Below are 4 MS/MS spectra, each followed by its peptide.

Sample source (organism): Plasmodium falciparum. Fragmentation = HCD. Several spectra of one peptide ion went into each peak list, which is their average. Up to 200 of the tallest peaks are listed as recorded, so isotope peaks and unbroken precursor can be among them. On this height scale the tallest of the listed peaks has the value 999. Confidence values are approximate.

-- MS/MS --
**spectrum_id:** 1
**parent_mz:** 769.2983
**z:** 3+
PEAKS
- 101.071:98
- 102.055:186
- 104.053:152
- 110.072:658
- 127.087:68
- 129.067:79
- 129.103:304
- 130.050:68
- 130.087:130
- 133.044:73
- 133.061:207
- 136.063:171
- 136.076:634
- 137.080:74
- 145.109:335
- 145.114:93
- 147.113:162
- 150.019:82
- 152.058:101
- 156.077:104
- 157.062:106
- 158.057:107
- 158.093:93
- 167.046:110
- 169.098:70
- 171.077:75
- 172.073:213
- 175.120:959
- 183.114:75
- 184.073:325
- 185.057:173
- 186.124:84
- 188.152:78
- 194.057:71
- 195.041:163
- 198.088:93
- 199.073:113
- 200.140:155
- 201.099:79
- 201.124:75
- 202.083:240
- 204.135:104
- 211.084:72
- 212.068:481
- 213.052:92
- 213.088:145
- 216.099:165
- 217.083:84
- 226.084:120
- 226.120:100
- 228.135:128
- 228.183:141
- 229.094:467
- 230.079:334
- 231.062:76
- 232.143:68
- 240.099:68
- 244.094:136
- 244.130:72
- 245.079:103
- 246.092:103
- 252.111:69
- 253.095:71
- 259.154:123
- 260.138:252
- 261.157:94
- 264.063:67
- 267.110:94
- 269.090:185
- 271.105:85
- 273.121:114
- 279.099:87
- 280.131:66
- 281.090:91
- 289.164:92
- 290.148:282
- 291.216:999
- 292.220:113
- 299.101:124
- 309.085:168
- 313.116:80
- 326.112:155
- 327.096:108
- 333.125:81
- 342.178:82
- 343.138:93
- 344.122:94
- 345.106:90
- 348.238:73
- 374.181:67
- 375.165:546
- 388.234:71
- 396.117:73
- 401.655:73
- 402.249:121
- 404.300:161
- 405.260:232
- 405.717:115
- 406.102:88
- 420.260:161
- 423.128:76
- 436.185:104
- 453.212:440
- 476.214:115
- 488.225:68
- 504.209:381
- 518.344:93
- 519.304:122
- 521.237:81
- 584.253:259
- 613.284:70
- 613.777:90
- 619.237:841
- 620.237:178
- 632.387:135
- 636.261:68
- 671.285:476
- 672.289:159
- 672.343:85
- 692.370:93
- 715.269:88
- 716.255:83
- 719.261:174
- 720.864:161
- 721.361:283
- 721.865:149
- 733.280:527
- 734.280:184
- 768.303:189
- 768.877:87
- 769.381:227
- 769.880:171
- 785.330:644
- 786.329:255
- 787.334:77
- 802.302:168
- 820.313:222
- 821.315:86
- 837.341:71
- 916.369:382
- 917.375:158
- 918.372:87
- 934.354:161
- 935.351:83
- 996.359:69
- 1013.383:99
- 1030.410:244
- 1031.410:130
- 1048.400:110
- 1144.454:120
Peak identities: 175.120 = y1 +R, 290.148 = y2 +D, 453.212 = y3 +Y, 584.253 = y4 +M, 671.285 = y5 +S, 785.330 = y6 +N, 916.369 = y7 +M, 1030.410 = y8 +N, 1144.454 = y9 +N, 260.138 = b1 +(+144.10)-D, 375.165 = b2 +D, 504.209 = b3 +E, 619.237 = b4 +D, 733.280 = b5 +N, 820.313 = b6 +S, 934.354 = b7 +N, 1048.400 = b8 +N, 158.093 = y1-NH3, 273.121 = y2-NH3, 436.185 = y3-NH3, 1013.383 = y8-NH3, 715.269 = b5-H2O, 716.255 = b5-NH3, 802.302 = b6-H2O, 232.143 = a1, 476.214 = a3, 184.073 = internal NS-H2O, 201.099 = internal NN-CO, 202.083 = internal NS, 217.083 = internal DE-CO, 229.094 = internal NN, 230.079 = internal DN, 245.079 = internal DE, 246.092 = internal NM, 279.099 = internal YD, 333.125 = internal MNS, 343.138 = internal NNN, 102.055 = immonium E, 104.053 = immonium M, 136.076 = immonium Y, 145.109 = tag ion, 137.080 = immonium Y+i, 620.237 = b4+i, 672.289 = y5+i, 734.280 = b5+i, 786.329 = y6+i, 787.334 = y6+2i, 821.315 = b6+i, 917.375 = y7+i, 918.372 = y7+2i, 935.351 = b7+i, 1031.410 = y8+i
Ranked matches:
1. (+144.10)-DDEDNSNNNNNMNSMYDR, high, 99%
PTMs: an iTRAQ 4-plex tag on the N-terminus; Cleavages seen: 17 of 17

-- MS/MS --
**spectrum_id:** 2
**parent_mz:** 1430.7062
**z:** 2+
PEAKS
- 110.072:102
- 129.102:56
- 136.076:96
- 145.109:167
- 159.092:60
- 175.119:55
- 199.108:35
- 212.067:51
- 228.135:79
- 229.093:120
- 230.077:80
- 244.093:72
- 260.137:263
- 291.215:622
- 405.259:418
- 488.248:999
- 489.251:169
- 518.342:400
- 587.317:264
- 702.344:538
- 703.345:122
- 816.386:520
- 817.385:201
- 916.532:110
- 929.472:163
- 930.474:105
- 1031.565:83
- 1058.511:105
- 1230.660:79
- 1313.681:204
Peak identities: 291.215 = y1 +K(+144.10), 405.259 = y2 +N, 518.342 = y3 +L, 916.532 = y7, 1031.565 = y8 +D, 1230.660 = y10 +AQ, 260.137 = b1 +(+144.10)-D, 488.248 = b3 +LD, 587.317 = b4 +V, 702.344 = b5 +D, 816.386 = b6 +N, 929.472 = b7 +I, 1058.511 = b8 +E, 228.135 = internal NI, 229.093 = internal NN, 230.077 = internal DN, 244.093 = internal QD, 145.109 = tag ion, 489.251 = b3+i, 703.345 = b5+i, 817.385 = b6+i, 930.474 = b7+i
Ranked matches:
1. (+144.10)-DLDVDNIEEESNIAQDNNGILNK(+144.10), high, 99%
PTMs: an iTRAQ 4-plex tag on the N-terminus and an iTRAQ 4-plex tag on K23; Cleavages seen: 13 of 22

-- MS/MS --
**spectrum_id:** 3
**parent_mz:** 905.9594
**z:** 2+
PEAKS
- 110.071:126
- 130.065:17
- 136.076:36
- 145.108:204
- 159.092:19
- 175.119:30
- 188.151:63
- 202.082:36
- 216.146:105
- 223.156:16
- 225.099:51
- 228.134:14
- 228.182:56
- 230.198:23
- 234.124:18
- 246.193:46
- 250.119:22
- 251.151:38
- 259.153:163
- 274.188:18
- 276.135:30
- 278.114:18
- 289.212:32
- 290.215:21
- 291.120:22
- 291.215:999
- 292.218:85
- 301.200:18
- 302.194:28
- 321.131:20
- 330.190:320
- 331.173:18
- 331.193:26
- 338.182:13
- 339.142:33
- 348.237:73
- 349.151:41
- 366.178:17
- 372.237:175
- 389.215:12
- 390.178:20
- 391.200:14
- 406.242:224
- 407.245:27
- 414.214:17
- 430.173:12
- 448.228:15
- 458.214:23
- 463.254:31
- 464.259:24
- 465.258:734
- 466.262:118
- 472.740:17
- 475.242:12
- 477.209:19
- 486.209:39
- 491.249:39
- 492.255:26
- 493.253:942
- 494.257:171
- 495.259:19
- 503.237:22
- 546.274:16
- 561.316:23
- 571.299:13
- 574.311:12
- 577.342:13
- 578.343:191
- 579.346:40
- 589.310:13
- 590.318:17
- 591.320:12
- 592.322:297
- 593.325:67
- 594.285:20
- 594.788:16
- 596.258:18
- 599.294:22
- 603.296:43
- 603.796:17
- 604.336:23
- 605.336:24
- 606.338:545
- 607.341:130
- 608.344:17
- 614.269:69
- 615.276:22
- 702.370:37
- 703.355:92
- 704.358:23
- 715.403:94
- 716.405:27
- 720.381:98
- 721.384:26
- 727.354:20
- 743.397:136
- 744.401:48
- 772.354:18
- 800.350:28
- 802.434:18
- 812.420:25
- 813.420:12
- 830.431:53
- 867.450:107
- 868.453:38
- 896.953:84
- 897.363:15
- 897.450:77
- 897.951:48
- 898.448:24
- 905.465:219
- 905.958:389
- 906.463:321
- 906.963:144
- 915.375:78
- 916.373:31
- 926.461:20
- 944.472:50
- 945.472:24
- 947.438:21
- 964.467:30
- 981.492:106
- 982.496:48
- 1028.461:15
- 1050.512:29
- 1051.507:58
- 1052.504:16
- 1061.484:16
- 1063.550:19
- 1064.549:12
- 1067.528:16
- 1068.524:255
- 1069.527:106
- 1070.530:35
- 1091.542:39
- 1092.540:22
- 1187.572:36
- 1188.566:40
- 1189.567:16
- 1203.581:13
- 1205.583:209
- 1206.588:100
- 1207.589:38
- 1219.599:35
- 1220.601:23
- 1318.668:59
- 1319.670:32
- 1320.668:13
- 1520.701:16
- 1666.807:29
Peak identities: 291.215 = y1 +K(+144.10), 406.242 = y2 +D, 592.322 = y3 +W, 720.381 = y4 +Q, 867.450 = y5 +F, 981.492 = y6 +N, 491.249 = y6^2, 1068.524 = y7 +S, 1205.583 = y8 +H, 603.296 = y8^2, 1318.668 = y9 +L, 216.146 = b1 +(+144.10)-A, 330.190 = b2 +N, 493.253 = b3 +Y, 606.338 = b4 +L, 743.397 = b5 +H, 830.431 = b6 +S, 944.472 = b7 +N, 472.740 = b7^2, 1091.542 = b8 +F, 546.274 = b8^2, 1219.599 = b9 +Q, 1520.701 = b11 +WD, 274.188 = y1-NH3, 389.215 = y2-NH3, 574.311 = y3-H2O, 702.370 = y4-H2O, 964.467 = y6-NH3, 1050.512 = y7-H2O, 1051.507 = y7-NH3, 1187.572 = y8-H2O, 1188.566 = y8-NH3, 594.285 = y8-H2O^2, 475.242 = b3-H2O, 589.310 = b4-NH3, 812.420 = b6-H2O, 926.461 = b7-H2O, 188.151 = a1, 302.194 = a2, 465.258 = a3, 578.343 = a4, 715.403 = a5, 802.434 = a6, 1063.550 = a8, 896.953 = parent-H2O^2, 905.958 = parent^2, 202.082 = internal SN, 223.156 = internal LH-CO, 225.099 = internal HS, 250.119 = internal NY-CO, 251.151 = internal LH, 276.135 = internal FQ, 278.114 = internal NY, 321.131 = internal HSN-H2O, 338.182 = internal LHS, 339.142 = internal HSN, 349.151 = internal SNF, 390.178 = internal NFQ, 391.200 = internal NYL, 414.214 = internal YLH, 430.173 = internal QWD, 477.209 = internal SNFQ, 486.209 = internal HSNF, 110.071 = immonium H, 136.076 = immonium Y, 159.092 = immonium W, 145.108 = tag ion, 292.218 = y1+i, 331.193 = b2+i, 407.245 = y2+i, 466.262 = a3+i, 494.257 = b3+i, 495.259 = b3+2i, 579.346 = a4+i, 593.325 = y3+i, 594.788 = y8-H2O^2+i, 603.796 = y8^2+i, 607.341 = b4+i, 608.344 = b4+2i, 716.405 = a5+i, 721.384 = y4+i, 744.401 = b5+i, 813.420 = b6-H2O+i, 868.453 = y5+i, 897.450 = parent-H2O^2+i, 897.951 = parent-H2O^2+2i, 898.448 = parent-H2O^2+3i, 906.463 = parent^2+i, 906.963 = parent^2+2i, 945.472 = b7+i, 982.496 = y6+i, 1052.504 = y7-NH3+i, 1064.549 = a8+i, 1069.527 = y7+i, 1070.530 = y7+2i, 1092.540 = b8+i, 1189.567 = y8-NH3+i, 1206.588 = y8+i, 1207.589 = y8+2i, 1220.601 = b9+i, 1319.670 = y9+i, 1320.668 = y9+2i
Ranked matches:
1. (+144.10)-ANYLHSNFQWDK(+144.10), high, 99%
PTMs: an iTRAQ 4-plex tag on the N-terminus and an iTRAQ 4-plex tag on K12; Cleavages seen: 11 of 11

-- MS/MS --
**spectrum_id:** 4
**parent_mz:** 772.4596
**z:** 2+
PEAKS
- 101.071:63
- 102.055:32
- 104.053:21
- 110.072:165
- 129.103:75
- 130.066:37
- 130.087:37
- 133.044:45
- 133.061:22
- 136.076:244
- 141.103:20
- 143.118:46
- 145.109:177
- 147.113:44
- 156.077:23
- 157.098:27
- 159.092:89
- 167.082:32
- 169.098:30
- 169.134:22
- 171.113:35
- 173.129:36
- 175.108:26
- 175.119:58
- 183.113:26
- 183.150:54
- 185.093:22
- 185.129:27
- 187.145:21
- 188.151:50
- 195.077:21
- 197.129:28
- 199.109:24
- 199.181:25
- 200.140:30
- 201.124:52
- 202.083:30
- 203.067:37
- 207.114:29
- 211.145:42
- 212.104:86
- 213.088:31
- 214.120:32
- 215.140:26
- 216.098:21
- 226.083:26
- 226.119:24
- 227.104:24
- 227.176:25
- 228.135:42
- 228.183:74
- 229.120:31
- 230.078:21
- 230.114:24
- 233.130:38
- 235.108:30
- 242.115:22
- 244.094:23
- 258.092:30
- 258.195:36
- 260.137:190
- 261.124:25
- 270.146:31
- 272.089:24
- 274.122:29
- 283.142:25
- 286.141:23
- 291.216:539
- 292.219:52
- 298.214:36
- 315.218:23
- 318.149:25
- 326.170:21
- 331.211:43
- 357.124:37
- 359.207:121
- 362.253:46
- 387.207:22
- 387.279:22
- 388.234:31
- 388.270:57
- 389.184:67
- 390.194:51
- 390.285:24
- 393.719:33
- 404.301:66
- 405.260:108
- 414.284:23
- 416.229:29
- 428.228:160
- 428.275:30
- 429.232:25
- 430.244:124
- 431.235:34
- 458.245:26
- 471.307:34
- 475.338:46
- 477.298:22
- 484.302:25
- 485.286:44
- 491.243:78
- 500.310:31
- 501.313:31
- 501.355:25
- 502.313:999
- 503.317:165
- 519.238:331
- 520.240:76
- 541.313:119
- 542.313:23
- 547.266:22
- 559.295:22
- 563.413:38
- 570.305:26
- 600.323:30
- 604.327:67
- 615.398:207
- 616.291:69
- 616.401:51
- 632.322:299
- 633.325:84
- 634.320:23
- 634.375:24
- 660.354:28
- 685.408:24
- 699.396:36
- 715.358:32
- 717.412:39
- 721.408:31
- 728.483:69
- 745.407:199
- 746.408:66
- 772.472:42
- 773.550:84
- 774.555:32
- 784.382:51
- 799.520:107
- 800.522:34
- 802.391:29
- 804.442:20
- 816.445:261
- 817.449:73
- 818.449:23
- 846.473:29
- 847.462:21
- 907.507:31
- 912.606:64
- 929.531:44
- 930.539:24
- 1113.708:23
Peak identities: 291.216 = y1 +K(+144.10), 405.260 = y2 +N, 502.313 = y3 +P, 615.398 = y4 +L, 728.483 = y5 +L, 799.520 = y6 +A, 912.606 = y7 +L, 260.137 = b1 +(+144.10)-D, 359.207 = b2 +V, 519.238 = b3 +C(+57.02), 632.322 = b4 +L, 745.407 = b5 +L, 816.445 = b6 +A, 929.531 = b7 +L, 388.234 = y2-NH3, 484.302 = y3-H2O, 485.286 = y3-NH3, 331.211 = a2, 491.243 = a3, 604.327 = a4, 717.412 = a5, 772.472 = parent^2, 183.150 = internal LP-CO, 185.129 = internal LA, 199.181 = internal LL-CO, 211.145 = internal LP, 212.104 = internal PN, 227.176 = internal LL, 274.122 = internal C(+57.02)L, 298.214 = internal LLA, 387.207 = internal C(+57.02)LL, 458.245 = internal C(+57.02)LLA, 133.044 = immonium C(cam), 145.109 = tag ion, 292.219 = y1+i, 503.317 = y3+i, 520.240 = b3+i, 616.401 = y4+i, 633.325 = b4+i, 634.320 = b4+2i, 746.408 = b5+i, 800.522 = y6+i, 817.449 = b6+i, 818.449 = b6+2i, 930.539 = b7+i
Ranked matches:
1. (+144.10)-DVC(+57.02)LLALLPNK(+144.10), high, 99%
PTMs: an iTRAQ 4-plex tag on the N-terminus, carbamidomethylation on C3 and an iTRAQ 4-plex tag on K11; Cleavages seen: 10 of 10